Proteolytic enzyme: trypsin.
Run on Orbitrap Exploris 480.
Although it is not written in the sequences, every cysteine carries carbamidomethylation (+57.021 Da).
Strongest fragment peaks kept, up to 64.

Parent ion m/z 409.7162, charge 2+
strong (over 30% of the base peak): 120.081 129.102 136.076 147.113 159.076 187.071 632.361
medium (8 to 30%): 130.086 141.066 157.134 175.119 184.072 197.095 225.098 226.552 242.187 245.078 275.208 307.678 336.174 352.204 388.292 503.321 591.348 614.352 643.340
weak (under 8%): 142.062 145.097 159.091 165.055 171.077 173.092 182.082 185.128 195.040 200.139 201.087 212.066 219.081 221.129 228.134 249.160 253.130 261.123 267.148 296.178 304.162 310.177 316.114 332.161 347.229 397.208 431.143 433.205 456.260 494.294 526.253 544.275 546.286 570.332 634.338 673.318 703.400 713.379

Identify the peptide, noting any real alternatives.
DAEDLKK
Probability: 99%
Competing matches: none

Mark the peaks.
129.10 (y_1-H2O), 130.09 (y_1-NH3), 147.11 (y_1), 159.08 (a_2), 187.07 (b_2), 275.21 (y_2), 307.68 (y_5-H2O++), 316.11 (b_3), 352.20 (y_6++), 388.29 (y_3), 431.14 (b_4), 503.32 (y_4), 614.35 (y_5-H2O), 632.36 (y_5), 703.40 (y_6)